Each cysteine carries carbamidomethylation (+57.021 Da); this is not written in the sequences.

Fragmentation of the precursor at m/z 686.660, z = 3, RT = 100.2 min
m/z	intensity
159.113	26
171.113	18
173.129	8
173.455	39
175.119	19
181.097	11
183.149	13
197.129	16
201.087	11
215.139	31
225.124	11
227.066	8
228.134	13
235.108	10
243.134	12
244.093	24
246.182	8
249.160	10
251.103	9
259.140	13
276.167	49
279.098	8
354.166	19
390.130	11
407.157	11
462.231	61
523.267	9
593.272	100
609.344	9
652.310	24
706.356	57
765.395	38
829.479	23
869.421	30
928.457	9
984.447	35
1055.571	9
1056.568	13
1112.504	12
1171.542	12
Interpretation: EPKWELYQDYLMGETR (0.99)
Chemical formula: C93H136N22O29S; Theoretical neutral mass: 2056.9564 Da; Intensity explained: 68%; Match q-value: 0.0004; Precursor neutral mass: 2056.958 Da; Residues the ladder does not order: E1-Y7, G13-E14
Ions assigned: 175.119 is y1, 215.139 is internal EL-CO, 225.124 is internal EL-H2O, 243.134 is internal EL, 244.093 is internal QD, 251.103 is internal DY-CO, 259.140 is y2-NH3, 276.167 is y2, 279.098 is internal DY, 407.157 is internal YQD, 462.231 is y4, 523.267 is b4-H2O, 593.272 is y5, 652.310 is b5-H2O, 706.356 is y6, 765.395 is b6-H2O, 869.421 is y7, 928.457 is b7-H2O, 984.447 is y8, 1112.504 is y9, 1171.542 is b9-H2O

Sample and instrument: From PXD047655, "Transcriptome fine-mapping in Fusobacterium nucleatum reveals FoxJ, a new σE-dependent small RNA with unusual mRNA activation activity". The sample comes from Fusobacterium nucleatum subsp. nucleatum ATCC 23726. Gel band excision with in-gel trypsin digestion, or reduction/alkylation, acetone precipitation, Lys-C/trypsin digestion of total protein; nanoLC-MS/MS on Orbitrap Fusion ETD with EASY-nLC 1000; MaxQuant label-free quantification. Proteins were subjected to digestion with trypsin. The mass spectrometer used was Orbitrap Fusion, with HCD as the fragmentation method.